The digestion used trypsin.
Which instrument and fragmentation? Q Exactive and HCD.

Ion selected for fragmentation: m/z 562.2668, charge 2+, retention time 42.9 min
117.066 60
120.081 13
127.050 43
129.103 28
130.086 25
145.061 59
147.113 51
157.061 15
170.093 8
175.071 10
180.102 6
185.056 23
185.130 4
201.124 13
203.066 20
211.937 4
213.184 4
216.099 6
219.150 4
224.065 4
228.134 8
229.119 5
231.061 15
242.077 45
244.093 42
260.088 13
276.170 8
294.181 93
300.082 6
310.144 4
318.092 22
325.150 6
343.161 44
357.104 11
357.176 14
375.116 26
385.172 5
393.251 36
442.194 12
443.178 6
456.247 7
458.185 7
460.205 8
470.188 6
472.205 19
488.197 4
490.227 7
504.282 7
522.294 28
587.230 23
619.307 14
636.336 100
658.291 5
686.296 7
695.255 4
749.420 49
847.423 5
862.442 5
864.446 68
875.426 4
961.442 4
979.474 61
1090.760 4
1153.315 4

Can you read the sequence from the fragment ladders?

The 2+ precursor at m/z 562.2668 corresponds to a neutral mass of 1122.519 Da.

y ladder, read from the C-terminal end, beginning with water plus a proton (19.018):
y1 147.113: +128.095 = K
y2 294.181: +147.068 = F
y3 393.251: +99.070 = V
y4 522.294: +129.043 = E
y5 636.336: +114.042 = N
y6 749.420: +113.084 = L/I
y7 864.446: +115.026 = D
y8 979.474: +115.028 = D
Step from the final y ion to the whole peptide (MH+): 144.05 = maybe G + S; order not shown

The b series goes from the N-terminus, and its starting value is a proton (1.007):
b2 145.061: +144.054 = maybe G + S; order not shown
b3 260.088: +115.027 = D
b4 375.116: +115.028 = D
b5 488.197: +113.081 = L/I

Reading, N- to C-terminus: [gap 144.054]DDLNEVFK (unresolved stretches are given as masses). I and L are not distinguished.

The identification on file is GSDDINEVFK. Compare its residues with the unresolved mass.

GS accounts for the 144.054 gap (calc. 144.053).
Whole peptide: calculated 1122.519 Da, measured 1122.519.

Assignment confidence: very high, 99%
Peak labels:
117.07: a2
120.08: F immonium
127.05: b2-H2O
129.10: y1-H2O
130.09: y1-NH3
145.06: b2
147.11: y1
175.07: internal-SD-CO
185.06: internal-SD-H2O
201.12: internal-DI-CO
203.07: internal-SD
216.10: internal-NE-CO
228.13: internal-IN
229.12: internal-DI
231.06: internal-DD
242.08: b3-H2O
244.09: internal-NE
260.09: b3
276.17: y2-H2O
294.18: y2
300.08: internal-SDD-H2O
318.09: internal-SDD
343.16: internal-DIN
357.10: b4-H2O
357.18: internal-INE
375.12: b4
393.25: y3
456.25: internal-INEV
460.21: a5
470.19: b5-H2O
472.21: internal-DINE
488.20: b5
490.23: internal-NEVF
504.28: y4-H2O
522.29: y4
619.31: y5-NH3
636.34: y5
749.42: y6
847.42: y7-NH3
864.45: y7
979.47: y8